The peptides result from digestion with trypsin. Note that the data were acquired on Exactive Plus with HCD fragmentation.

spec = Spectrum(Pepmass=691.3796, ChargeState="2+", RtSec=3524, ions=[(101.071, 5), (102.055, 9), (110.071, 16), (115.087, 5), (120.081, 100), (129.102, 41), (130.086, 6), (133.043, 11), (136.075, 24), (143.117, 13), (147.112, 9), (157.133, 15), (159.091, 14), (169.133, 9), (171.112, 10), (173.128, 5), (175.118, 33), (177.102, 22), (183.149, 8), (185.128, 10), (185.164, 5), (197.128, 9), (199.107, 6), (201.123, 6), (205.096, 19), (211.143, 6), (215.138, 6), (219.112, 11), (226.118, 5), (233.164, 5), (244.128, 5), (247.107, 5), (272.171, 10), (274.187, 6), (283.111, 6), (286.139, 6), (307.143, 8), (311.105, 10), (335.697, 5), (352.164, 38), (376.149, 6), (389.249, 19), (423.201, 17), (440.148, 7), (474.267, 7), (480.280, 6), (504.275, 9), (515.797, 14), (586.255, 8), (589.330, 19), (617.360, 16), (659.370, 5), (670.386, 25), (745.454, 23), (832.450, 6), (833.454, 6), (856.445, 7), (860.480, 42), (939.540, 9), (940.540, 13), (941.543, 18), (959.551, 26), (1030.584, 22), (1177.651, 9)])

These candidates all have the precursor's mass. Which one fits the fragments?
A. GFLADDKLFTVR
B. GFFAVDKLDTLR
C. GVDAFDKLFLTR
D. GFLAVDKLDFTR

Chosen: B (GFFAVDKLDTLR).

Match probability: 99%
Peak identities: [(175.118, "y1"), (389.249, "y3"), (504.275, "y4"), (617.360, "y5"), (745.454, "y6"), (860.480, "y7"), (959.551, "y8"), (480.280, "y8(2+)"), (1030.584, "y9"), (515.797, "y9(2+)"), (1177.651, "y10"), (589.330, "y10(2+)"), (205.096, "b2"), (352.164, "b3"), (423.201, "b4"), (941.543, "y8-18"), (177.102, "a2"), (143.117, "int AV-28"), (171.112, "int AV"), (197.128, "int TL-18"), (215.138, "int TL"), (219.112, "int FA"), (244.128, "int DK"), (286.139, "int AVD"), (120.081, "imm. F")]